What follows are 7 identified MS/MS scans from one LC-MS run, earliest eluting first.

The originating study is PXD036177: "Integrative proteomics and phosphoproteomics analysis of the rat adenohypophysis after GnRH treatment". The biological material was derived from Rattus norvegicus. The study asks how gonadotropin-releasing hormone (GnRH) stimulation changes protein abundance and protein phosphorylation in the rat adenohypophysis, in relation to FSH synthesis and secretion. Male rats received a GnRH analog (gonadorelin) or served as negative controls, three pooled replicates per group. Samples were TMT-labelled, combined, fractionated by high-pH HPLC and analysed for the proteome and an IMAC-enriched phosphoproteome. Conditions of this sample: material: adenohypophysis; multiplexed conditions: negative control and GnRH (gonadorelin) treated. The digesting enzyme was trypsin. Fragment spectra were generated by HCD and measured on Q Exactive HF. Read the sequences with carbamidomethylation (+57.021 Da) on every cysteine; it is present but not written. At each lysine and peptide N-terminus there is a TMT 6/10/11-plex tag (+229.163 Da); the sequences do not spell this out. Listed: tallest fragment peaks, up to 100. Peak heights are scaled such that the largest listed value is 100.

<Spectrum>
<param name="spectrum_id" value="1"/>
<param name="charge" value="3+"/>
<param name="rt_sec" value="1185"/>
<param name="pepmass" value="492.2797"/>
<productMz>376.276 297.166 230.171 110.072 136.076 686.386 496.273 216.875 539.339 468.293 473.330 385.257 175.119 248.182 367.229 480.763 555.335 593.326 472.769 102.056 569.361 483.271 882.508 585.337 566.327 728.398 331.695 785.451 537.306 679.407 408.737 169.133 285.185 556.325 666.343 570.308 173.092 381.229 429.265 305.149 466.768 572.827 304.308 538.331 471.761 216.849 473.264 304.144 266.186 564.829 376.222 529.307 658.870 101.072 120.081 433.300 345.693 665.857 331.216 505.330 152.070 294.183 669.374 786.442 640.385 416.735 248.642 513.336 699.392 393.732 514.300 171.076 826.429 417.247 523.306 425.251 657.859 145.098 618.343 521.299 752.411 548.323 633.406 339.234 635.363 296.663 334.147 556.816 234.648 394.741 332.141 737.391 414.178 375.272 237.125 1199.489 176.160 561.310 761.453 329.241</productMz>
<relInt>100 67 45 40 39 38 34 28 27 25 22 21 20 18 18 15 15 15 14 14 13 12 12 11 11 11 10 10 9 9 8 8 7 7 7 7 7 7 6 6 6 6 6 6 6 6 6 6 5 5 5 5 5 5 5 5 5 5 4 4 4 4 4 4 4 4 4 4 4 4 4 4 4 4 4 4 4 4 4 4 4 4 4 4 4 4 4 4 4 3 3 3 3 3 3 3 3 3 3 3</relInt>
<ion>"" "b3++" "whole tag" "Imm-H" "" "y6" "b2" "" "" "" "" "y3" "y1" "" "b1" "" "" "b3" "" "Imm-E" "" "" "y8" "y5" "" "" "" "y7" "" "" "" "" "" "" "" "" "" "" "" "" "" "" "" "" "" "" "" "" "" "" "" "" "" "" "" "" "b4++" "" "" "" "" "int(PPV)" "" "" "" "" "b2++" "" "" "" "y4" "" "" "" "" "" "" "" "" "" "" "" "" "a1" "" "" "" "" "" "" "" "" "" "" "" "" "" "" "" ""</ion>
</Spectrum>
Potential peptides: {"HEPPVTAEPIR": "almost certain, 99%"}
PTMs: only the fixed ones | Precursor error: +2.0 ppm | Residues whose order the peaks leave open: P9-I10

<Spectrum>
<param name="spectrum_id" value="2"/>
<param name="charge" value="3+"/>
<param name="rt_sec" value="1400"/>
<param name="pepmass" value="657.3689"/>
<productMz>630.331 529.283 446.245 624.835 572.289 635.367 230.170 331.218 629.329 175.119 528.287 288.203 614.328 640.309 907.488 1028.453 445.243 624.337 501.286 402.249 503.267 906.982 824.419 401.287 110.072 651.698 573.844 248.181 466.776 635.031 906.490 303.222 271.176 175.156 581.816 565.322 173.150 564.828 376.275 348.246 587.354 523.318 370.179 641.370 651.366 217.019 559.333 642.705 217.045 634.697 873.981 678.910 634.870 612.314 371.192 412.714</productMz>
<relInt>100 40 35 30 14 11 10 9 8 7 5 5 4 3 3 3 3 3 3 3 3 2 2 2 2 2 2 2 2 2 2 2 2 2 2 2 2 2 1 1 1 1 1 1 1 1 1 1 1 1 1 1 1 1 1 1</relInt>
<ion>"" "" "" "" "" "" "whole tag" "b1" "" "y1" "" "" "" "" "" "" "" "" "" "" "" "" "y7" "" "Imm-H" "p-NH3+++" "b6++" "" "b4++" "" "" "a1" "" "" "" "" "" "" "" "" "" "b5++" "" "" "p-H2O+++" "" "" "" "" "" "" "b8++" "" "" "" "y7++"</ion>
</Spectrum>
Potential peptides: {"TKDELTPLHCAAR": "highly likely, 90%"}
PTMs: only the fixed ones | Precursor error: +1.4 ppm | Residues whose order the peaks leave open: K2-E4, P7-L8, H9-A12

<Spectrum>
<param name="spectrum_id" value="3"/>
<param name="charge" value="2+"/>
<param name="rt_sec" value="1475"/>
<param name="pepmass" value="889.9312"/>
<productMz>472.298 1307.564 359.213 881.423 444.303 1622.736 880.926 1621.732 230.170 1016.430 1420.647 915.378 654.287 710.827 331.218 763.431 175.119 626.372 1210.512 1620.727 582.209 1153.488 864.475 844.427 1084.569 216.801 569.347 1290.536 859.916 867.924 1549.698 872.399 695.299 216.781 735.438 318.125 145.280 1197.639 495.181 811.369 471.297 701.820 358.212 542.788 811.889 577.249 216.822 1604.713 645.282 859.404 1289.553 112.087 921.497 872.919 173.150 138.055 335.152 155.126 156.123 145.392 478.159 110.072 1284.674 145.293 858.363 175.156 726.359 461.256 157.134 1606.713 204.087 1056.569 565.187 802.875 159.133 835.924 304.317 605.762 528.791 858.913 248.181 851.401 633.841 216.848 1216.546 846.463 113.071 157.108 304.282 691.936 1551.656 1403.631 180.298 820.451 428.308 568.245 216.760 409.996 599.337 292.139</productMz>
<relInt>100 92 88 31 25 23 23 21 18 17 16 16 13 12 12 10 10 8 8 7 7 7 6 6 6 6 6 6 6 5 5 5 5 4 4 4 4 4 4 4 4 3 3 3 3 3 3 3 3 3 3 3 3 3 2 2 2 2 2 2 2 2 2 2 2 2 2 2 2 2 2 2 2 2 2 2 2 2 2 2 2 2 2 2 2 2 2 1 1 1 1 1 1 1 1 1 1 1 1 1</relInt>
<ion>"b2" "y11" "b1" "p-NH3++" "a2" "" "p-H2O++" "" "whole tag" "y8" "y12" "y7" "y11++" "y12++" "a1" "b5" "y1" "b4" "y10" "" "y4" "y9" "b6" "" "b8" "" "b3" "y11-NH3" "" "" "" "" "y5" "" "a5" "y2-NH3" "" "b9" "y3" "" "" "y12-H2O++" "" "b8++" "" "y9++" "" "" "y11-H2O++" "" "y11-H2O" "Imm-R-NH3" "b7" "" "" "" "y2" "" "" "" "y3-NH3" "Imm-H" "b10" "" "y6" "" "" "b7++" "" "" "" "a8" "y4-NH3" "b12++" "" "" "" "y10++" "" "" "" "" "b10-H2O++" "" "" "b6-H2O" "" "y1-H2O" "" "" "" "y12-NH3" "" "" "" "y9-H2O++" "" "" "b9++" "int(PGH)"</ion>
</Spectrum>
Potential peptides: {"ELPGHTGYLSCCR": "almost certain, 99%"}
PTMs: only the fixed ones | Precursor error: +2.0 ppm | Residues whose order the peaks leave open: none

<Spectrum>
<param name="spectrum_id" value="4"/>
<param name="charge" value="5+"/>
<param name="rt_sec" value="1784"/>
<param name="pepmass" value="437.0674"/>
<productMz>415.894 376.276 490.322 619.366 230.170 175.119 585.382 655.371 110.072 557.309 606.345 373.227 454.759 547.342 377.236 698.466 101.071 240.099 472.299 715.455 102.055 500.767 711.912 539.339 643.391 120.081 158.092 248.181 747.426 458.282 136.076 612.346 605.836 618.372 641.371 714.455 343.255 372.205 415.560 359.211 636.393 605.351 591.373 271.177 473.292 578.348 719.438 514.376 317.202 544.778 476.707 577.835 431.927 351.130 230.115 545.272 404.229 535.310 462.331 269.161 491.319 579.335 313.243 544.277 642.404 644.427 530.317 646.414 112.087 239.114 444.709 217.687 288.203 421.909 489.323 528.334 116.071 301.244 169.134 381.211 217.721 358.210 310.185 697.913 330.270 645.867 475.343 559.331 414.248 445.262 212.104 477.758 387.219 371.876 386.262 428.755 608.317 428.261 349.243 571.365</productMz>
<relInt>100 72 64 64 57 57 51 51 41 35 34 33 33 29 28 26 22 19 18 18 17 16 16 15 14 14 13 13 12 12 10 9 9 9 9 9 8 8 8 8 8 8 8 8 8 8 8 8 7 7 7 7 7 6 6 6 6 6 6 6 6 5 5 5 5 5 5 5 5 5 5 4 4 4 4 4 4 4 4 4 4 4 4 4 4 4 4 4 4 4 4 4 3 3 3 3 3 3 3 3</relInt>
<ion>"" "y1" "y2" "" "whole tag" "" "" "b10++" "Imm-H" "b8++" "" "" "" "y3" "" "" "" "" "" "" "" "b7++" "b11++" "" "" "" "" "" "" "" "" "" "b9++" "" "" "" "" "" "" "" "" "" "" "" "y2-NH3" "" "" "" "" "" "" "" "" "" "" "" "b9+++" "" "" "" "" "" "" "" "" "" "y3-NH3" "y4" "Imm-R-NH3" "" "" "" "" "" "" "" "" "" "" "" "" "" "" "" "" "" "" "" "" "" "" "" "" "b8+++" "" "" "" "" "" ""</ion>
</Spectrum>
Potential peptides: {"AGRPHHDLPVILVGNK": "almost certain, 99%"}
PTMs: only the fixed ones | Precursor error: +2.7 ppm | Residues whose order the peaks leave open: A1-D7

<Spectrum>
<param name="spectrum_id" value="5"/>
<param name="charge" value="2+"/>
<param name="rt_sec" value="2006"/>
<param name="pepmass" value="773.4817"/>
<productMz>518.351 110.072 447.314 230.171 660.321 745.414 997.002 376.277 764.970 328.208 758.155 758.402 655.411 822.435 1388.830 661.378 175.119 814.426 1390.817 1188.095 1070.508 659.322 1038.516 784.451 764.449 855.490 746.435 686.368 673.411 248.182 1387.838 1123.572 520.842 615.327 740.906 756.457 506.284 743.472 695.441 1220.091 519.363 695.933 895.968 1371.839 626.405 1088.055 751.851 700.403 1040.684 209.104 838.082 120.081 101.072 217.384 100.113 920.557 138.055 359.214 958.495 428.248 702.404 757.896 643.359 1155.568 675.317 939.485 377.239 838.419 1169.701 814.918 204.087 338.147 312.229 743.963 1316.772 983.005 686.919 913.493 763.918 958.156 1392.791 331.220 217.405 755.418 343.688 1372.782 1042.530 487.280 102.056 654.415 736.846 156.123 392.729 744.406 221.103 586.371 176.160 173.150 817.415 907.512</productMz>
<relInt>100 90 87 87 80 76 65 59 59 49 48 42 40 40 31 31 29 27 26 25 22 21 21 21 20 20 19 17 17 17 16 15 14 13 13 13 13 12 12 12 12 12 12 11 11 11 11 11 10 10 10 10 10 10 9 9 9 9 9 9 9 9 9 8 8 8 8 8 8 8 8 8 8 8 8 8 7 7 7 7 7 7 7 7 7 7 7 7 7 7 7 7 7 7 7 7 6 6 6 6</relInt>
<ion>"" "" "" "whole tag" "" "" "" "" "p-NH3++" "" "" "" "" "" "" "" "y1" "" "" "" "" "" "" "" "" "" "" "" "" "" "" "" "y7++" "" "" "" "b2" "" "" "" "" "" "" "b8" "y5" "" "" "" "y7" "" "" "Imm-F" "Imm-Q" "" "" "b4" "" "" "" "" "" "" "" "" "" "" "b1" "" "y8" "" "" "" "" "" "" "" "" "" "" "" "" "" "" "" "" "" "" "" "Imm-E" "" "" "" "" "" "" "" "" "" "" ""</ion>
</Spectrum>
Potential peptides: {"FEGKPLLQR": "highly likely, 90%"}
PTMs: only the fixed ones | Precursor error: +2.8 ppm | Residues whose order the peaks leave open: G3-K4, P5-Q8

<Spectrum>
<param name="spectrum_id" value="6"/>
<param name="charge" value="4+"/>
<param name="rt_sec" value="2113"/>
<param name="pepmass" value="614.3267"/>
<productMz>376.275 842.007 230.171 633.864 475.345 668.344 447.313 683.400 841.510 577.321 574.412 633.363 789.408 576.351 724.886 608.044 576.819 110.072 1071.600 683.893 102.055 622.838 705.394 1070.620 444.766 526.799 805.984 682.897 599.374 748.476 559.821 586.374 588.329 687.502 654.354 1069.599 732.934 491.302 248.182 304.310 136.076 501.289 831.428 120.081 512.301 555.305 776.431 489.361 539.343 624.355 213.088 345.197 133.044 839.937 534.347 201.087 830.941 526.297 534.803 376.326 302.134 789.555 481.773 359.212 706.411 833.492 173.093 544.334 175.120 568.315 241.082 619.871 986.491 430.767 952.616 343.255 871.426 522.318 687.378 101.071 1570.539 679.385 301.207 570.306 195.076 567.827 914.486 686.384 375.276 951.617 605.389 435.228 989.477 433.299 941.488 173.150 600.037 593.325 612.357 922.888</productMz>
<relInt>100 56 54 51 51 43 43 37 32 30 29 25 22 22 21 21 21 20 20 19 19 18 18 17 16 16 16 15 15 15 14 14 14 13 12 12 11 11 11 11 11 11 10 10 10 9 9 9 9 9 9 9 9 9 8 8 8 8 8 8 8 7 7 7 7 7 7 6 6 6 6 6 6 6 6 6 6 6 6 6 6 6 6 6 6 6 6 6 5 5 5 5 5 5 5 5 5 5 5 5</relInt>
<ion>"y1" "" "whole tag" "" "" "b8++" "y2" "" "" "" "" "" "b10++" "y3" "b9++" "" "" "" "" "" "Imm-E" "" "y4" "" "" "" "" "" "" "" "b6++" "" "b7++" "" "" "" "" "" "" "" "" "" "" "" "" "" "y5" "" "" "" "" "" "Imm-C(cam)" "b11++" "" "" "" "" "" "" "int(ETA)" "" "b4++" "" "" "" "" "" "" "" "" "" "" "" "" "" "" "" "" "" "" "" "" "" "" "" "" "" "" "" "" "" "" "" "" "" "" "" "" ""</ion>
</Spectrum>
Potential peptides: {"KMEDGVGCLETAEEAK": "almost certain, 99%"}
PTMs: only the fixed ones | Precursor error: +1.1 ppm | Residues whose order the peaks leave open: K1-D4, G5-V6

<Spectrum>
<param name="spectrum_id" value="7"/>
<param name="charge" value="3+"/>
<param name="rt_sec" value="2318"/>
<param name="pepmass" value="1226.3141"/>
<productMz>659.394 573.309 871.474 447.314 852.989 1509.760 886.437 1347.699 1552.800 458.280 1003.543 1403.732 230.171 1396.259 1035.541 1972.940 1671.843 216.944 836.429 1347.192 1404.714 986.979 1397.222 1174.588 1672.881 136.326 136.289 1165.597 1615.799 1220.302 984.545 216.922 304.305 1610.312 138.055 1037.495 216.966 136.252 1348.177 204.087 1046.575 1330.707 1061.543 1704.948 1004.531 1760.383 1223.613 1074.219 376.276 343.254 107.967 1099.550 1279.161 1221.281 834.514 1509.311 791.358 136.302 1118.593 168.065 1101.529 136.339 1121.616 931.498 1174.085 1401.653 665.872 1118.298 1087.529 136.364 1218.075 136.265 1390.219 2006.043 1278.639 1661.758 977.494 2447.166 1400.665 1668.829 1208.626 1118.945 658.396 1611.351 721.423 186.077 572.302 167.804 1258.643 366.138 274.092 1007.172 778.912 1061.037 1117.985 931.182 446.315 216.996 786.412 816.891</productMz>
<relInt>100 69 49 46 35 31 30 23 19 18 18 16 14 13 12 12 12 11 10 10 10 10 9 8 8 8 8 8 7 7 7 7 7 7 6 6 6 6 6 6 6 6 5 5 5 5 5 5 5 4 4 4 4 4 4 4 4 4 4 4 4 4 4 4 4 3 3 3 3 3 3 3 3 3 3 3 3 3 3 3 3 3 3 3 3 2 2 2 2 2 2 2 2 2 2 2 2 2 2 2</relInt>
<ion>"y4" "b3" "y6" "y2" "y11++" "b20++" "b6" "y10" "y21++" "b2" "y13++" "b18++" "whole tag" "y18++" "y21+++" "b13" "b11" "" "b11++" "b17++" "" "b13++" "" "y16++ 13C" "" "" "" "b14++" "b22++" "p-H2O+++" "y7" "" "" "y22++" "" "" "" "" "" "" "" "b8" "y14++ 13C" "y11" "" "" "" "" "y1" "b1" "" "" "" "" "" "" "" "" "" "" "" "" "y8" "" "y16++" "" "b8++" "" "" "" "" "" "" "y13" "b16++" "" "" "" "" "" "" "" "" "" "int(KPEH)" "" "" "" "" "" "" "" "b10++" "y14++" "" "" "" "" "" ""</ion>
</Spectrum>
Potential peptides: {"IDDPTDSKPEDWDKPEHIPDPDAK": "almost certain, 99%"}
PTMs: only the fixed ones | Precursor error: +3.4 ppm | Residues whose order the peaks leave open: P4-D6, S7-K8, P9-E10, W12-D13, P15-E16, P19-D20, P21-D22